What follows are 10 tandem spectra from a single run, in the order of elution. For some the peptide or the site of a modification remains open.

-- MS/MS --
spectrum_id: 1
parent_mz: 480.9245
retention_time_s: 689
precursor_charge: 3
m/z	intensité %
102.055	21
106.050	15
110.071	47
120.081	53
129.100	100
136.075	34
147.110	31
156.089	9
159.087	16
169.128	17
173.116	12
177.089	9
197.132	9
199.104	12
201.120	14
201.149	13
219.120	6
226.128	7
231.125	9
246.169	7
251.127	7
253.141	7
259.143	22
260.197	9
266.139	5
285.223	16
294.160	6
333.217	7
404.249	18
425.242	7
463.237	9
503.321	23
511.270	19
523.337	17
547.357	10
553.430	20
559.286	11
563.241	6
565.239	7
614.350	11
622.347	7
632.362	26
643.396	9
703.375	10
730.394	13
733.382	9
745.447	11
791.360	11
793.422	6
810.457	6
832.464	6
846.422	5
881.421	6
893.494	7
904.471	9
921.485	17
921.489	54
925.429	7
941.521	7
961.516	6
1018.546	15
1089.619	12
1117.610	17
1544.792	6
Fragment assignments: 106.05 [y1]; 110.07 [imm H]; 120.08 [b3-H2O 2+]; 177.09 [y2]; 793.42 [b8]; 893.49 [a9]; 904.47 [b9-NH3]; 921.49 [b9]; 1018.55 [b10]; 1089.62 [a11]; 1117.61 [b11]
Best hit: KAGQTHLGQPVFAS
Estimated confidence: very likely, 85%
Formula: C64H101N19O19

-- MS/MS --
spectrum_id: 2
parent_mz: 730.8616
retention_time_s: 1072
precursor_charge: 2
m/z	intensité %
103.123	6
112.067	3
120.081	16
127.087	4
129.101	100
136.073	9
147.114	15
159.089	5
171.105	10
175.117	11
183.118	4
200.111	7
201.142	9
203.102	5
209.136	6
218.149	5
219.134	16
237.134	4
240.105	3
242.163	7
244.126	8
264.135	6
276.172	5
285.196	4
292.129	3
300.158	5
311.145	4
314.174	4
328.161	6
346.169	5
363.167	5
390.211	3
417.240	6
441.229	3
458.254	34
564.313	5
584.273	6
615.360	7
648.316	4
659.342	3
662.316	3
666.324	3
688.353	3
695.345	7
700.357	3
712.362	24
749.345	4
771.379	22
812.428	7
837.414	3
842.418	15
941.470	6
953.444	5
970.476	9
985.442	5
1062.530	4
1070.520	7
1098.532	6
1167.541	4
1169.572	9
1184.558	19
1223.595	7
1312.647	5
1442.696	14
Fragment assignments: 120.08 [imm F]; 129.10 [y1-H2O]; 147.11 [y1]; 218.15 [y2]; 276.17 [b2]; 390.21 [b3]; 417.24 [y4]; 564.31 [y5]; 584.27 [y10-NH3 2+]; 749.35 [b6]; 812.43 [y7]; 941.47 [y8]; 1070.52 [y9]; 1167.54 [y10-NH3]; 1184.56 [y10]; 1312.65 [y11]
Best hit: FKNEETFFAQAK isolated at M+1
Estimated confidence: near certain, 99%
Formula: C68H98N16O20

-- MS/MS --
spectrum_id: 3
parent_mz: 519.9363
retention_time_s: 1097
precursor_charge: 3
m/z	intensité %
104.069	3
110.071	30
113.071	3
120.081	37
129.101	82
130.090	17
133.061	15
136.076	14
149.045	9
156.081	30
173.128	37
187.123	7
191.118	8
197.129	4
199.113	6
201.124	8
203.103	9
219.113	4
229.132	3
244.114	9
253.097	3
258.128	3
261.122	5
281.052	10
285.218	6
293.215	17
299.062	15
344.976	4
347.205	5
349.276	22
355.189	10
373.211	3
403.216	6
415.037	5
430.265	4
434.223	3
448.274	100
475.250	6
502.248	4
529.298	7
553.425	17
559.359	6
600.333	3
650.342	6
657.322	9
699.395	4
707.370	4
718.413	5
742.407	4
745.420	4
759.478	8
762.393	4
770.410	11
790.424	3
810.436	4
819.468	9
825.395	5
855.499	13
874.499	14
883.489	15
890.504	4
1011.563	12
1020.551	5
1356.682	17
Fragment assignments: 110.07 [imm H]; 173.13 [a2]; 201.12 [b2]; 229.13 [y2-NH3]; 347.21 [y3]; 559.36 [y5]; 759.48 [y7]; 874.50 [y8]; 1011.56 [y9]; 1356.68 [y12]
Best hit: SIDTEHDSLIVTAR isolated at M+1
Estimated confidence: very likely, 85%
Formula: C65H109N19O25

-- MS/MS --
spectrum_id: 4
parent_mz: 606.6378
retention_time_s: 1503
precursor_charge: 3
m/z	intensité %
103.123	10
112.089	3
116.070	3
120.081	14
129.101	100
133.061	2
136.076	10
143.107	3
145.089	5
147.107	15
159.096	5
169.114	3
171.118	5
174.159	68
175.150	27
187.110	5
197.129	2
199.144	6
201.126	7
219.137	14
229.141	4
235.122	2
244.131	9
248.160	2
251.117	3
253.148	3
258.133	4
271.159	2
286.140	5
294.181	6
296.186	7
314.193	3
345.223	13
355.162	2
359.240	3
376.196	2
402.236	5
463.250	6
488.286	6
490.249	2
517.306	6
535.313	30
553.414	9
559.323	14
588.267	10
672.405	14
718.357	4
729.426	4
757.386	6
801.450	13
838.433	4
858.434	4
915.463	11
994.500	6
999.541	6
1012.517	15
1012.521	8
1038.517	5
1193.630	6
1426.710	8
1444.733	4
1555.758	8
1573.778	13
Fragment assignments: 244.13 [b2]; 251.12 [b4 2+]; 271.16 [y5-H2O 2+]; 355.16 [b3-H2O]; 359.24 [y3]; 488.29 [y4]; 559.32 [y5]; 672.41 [y6]; 801.45 [y7]; 1426.71 [y12-H2O]; 1444.73 [y12]; 1555.76 [y13-H2O]; 1573.78 [y13]
Best hit: DKEQEEEKELAEALR isolated at M+1
Estimated confidence: near certain, 99%
Formula: C75H125N21O31

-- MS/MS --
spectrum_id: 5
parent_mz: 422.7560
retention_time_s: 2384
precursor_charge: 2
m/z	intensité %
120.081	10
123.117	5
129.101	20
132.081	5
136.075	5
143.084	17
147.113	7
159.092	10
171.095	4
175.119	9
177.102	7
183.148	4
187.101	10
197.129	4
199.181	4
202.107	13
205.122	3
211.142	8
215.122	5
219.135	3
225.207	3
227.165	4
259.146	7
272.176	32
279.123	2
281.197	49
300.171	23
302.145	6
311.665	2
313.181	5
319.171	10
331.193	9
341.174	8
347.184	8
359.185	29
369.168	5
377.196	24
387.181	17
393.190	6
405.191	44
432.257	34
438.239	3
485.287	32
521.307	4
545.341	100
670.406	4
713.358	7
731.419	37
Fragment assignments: 159.09 [imm W]; 175.12 [y1]; 272.18 [a2]; 300.17 [b2]; 302.15 [y3-NH3]; 319.17 [y3]; 432.26 [y4]; 545.34 [y5]; 731.42 [y6]
Best hit: IWIISGR
Estimated confidence: very likely, 90%
Formula: C40H65N11O9

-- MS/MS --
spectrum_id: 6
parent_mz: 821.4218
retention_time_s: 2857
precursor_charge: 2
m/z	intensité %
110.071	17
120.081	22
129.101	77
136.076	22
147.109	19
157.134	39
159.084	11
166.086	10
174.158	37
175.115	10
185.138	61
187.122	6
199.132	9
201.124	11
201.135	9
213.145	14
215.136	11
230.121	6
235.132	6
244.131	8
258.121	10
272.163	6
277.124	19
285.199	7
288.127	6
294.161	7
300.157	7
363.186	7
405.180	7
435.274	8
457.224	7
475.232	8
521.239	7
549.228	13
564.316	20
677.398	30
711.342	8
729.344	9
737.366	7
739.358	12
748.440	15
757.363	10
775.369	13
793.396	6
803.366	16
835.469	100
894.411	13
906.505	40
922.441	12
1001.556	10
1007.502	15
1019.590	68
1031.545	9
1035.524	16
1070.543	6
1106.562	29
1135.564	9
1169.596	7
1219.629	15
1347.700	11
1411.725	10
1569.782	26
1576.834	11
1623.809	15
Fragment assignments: 120.08 [imm F]; 272.16 [internal IAS]; 435.27 [y3]; 564.32 [y4]; 677.40 [y5]; 748.44 [y6]; 835.47 [y7]; 906.51 [y8]; 1019.59 [y9]
Best hit: TM(+15.99)SERIASALEIFR isolated at M+2
Estimated confidence: very likely, 90%
Formula: C70H118N20O23S

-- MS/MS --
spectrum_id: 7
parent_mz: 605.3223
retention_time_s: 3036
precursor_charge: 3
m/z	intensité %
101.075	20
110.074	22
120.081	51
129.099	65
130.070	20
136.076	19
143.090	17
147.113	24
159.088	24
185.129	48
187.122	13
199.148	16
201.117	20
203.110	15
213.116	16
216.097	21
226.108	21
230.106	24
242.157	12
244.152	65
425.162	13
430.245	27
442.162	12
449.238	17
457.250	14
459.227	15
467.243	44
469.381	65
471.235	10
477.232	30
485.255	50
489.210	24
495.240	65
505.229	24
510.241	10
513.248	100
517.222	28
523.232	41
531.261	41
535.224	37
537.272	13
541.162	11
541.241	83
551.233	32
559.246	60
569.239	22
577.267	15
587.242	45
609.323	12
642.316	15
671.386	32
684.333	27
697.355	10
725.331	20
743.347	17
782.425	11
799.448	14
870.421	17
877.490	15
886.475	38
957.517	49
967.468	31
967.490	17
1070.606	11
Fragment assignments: 147.11 [y1]; 185.13 [b2]; 430.25 [y3]; 642.32 [b6]; 671.39 [y5]; 743.35 [b7]; 782.43 [y6-NH3]; 799.45 [y6]; 886.48 [y7]; 957.52 [y8]; 1070.61 [y9]
Best hit: ALVDNETIASQIQWPK isolated at M+1
Estimated confidence: near certain, 99%
Formula: C81H129N21O26

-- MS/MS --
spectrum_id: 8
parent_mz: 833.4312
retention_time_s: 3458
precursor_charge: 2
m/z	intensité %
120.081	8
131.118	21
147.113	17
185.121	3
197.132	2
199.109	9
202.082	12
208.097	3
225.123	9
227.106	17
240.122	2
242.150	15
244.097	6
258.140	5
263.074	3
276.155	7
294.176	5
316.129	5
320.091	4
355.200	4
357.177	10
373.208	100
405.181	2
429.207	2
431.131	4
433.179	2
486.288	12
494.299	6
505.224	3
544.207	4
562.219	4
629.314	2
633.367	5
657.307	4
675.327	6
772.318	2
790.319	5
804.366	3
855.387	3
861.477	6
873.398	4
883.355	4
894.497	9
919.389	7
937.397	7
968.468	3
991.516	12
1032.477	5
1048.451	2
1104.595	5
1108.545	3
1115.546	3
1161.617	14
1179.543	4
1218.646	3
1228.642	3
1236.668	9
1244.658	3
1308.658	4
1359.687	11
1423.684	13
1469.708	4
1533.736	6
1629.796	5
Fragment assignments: 120.08 [imm F]; 147.11 [y1]; 202.08 [b2]; 294.18 [y2]; 316.13 [b3]; 429.21 [b4]; 494.30 [y4]; 855.39 [b8-NH3]; 894.50 [y8]; 1104.60 [y10-NH3]; 1218.65 [y11-H2O]; 1236.67 [y11]
Best hit: NSNIN(+0.98)NLTEAVSLFK isolated at M+1
Estimated confidence: likely, 70%
Could also be: NSNINN(+0.98)LTEAVSLFK isolated at M+1 - long shot, 15%

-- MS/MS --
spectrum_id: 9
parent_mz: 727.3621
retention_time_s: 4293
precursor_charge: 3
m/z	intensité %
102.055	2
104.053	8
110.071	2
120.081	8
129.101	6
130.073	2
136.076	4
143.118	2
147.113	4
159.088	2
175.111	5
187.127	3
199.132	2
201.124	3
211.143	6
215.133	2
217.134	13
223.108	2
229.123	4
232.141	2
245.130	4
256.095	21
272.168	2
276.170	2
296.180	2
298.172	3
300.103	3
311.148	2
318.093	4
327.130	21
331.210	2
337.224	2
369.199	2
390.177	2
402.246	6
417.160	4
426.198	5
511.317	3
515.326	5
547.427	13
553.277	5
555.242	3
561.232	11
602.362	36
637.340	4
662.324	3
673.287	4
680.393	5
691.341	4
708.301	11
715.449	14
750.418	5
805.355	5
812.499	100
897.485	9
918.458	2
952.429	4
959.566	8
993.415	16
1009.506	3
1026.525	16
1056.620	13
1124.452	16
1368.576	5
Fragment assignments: 102.06 [imm E]; 104.05 [imm M]; 120.08 [imm F]; 201.12 [internal IS]; 211.14 [internal PI]; 217.13 [internal PF-CO]; 232.14 [y2]; 245.13 [internal PF]; 276.17 [internal FK]; 331.21 [y3]; 402.25 [y4]; 515.33 [y5]; 602.36 [y6]; 715.45 [y7]; 812.50 [y8]; 959.57 [y9]; 1056.62 [y10]; 1124.45 [b10]; 1368.58 [b12]
Best hit: DADVFKN(+0.98)GEM(+15.99)PFPISLAVGR
Estimated confidence: very likely, 90%
Formula: C97H150N24O31S

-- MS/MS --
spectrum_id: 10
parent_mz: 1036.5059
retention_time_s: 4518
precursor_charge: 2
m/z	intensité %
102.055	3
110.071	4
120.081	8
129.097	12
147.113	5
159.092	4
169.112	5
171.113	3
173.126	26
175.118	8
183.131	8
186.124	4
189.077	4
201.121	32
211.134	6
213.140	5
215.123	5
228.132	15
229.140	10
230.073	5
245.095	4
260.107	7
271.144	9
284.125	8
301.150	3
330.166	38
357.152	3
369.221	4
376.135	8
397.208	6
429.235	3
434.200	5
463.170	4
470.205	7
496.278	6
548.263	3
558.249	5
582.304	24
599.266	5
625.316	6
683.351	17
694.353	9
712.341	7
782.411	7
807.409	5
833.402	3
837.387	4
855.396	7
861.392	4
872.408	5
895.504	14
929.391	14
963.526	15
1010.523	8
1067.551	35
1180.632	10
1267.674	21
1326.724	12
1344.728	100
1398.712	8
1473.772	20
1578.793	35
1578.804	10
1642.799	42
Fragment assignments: 102.06 [imm E]; 120.08 [imm F]; 171.11 [internal IG]; 173.13 [a2]; 175.12 [y1]; 201.12 [b2]; 245.10 [internal PM(+15.99)]; 330.17 [b3]; 376.14 [internal PM(+15.99)M]; 429.24 [b4]; 463.17 [internal PM(+15.99)MS]; 582.30 [y4]; 683.35 [y5]; 782.41 [y6]; 895.50 [y7]; 1010.52 [y8]; 1067.55 [y9]; 1180.63 [y10]; 1267.67 [y11]; 1398.71 [y12]; 1578.80 [y14-CH4SO]; 1642.80 [y14]
Best hit: TVEVPM(+15.99)MSIGDLVTPYFR isolated at M+1
Estimated confidence: likely, 75%
Could also be: TVEVP(+15.99)MMSIGDLVTPYFR isolated at M+1 - long shot, 10%; TVEVPMM(+15.99)SIGDLVTPYFR isolated at M+1 - long shot, 5%

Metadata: enzyme=trypsin.